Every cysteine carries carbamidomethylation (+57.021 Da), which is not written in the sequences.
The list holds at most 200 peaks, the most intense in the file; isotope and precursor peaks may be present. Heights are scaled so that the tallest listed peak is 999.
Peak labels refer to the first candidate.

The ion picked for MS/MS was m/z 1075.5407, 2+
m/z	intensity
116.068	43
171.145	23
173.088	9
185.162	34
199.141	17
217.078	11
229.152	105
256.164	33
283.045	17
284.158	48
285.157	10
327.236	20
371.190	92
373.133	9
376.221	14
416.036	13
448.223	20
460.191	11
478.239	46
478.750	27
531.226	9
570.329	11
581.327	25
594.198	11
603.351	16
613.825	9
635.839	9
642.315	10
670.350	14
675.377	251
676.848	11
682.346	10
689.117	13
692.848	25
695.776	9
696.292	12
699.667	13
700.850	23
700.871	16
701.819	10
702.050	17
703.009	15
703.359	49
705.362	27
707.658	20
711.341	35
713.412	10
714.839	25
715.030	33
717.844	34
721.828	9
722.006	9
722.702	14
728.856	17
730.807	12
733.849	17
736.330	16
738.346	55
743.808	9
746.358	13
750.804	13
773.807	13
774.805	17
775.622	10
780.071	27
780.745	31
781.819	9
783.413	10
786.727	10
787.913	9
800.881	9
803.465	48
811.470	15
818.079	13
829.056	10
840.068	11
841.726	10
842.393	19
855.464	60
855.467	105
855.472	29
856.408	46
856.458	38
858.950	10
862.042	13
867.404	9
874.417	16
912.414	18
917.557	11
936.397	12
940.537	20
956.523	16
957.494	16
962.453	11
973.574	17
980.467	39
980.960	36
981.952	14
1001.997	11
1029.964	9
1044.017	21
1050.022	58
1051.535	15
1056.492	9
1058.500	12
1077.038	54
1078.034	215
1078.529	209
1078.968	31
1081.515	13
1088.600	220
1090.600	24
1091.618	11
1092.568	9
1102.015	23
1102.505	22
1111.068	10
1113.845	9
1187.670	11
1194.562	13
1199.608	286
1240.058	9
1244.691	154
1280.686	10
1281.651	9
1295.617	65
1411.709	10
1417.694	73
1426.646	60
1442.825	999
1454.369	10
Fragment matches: 855.47 = y8 | 956.52 = y9 +T | 1194.56 = b10 | 1295.62 = b11 +T | 185.16 = a2
Assignment: IVFFDESDQLTPEAQAALR, 0.60

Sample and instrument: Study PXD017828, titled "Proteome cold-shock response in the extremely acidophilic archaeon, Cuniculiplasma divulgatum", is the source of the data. Organism(s): Cuniculiplasma divulgatum. Sample conditions: strain: S5 (JCM 30642T); material: cells; medium: modified DSMZ medium 88. enzyme=trypsin.